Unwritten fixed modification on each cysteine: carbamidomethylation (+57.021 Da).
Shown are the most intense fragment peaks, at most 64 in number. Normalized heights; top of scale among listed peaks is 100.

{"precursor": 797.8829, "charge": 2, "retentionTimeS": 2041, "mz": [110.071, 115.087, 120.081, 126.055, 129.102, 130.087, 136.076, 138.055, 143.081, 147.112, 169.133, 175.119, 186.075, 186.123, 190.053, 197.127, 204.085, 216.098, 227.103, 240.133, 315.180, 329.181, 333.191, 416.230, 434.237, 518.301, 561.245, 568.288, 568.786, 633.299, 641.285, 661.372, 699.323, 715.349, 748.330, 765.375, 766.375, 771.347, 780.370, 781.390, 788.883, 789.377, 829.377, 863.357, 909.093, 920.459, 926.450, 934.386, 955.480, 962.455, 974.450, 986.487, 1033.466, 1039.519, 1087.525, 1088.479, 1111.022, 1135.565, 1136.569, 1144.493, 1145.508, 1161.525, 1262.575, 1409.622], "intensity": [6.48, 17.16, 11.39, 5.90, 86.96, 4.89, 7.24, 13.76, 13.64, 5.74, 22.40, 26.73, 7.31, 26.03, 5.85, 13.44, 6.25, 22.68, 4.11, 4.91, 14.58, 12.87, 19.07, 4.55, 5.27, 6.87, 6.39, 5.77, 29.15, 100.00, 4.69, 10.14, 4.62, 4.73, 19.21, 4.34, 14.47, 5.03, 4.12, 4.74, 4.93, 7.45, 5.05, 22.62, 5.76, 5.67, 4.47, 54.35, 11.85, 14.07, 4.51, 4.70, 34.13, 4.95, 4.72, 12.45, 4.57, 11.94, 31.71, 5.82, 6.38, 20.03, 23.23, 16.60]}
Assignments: y5 at 633.30, y8 at 934.39, y9 at 1033.47, y1 at 175.12, b2 at 186.12, y11 at 1262.58, y7 at 863.36, y10 at 1161.53, y6 at 748.33, b3 at 333.19, y12 at 1409.62, b3-H2O at 315.18, b9 at 962.46, internal TQV at 329.18, imm(F) at 120.08, b6 at 661.37, precursor-NH3++ at 789.38, y10-NH3 at 1144.49, b4 at 434.24, precursor-H2O++ at 788.88, b4-H2O at 416.23, internal PE at 227.10
Peptide: GKFTQVADDPETMR - 0.99
Calculated monoisotopic mass: 1593.7457 Da
Precursor error: +3.5 ppm
Matched intensity: 50%
Cleavages seen: 9 of 13
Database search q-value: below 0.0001
Organism: Nasonia vitripennis
Observed mass: 1593.751 Da
Residues the ladder does not order: G1-K2, P10-M13

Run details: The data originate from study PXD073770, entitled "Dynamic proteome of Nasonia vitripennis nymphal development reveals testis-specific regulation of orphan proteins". The sample under study is from Nasonia vitripennis. Digest: trypsin. Acquisition instrument: Q Exactive HF.